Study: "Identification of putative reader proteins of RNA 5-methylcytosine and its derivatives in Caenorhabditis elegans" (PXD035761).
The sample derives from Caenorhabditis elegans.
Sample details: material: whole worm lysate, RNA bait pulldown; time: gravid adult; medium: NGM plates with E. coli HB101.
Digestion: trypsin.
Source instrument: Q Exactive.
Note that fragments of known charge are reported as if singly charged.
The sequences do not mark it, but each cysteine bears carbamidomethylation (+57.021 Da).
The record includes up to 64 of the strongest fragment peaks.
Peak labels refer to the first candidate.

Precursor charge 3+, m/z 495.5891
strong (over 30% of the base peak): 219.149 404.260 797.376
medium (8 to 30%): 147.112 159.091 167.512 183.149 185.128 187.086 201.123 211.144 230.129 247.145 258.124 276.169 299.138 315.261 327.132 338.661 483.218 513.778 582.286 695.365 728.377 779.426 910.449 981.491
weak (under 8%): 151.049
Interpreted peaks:
mz,ion
147.112,y1
159.091,imm W
185.128,int AI
219.149,a2
230.129,int AW-CO
247.145,b2
258.124,int AW
404.260,y3
797.376,y6
910.449,y7
981.491,y8
Peptide: FVAWAIYDDTRK [0.99]
Modified residues: none | Formula: C70H101N17O19 | Calculated monoisotopic mass: 1483.7460 Da | Precursor error: -0.3 ppm | Matched intensity: 58% | Protein match: TRansport of membrane to Cell Surface (trcs-2, Q22047) | Protein positions: 142-153 | Species: Caenorhabditis elegans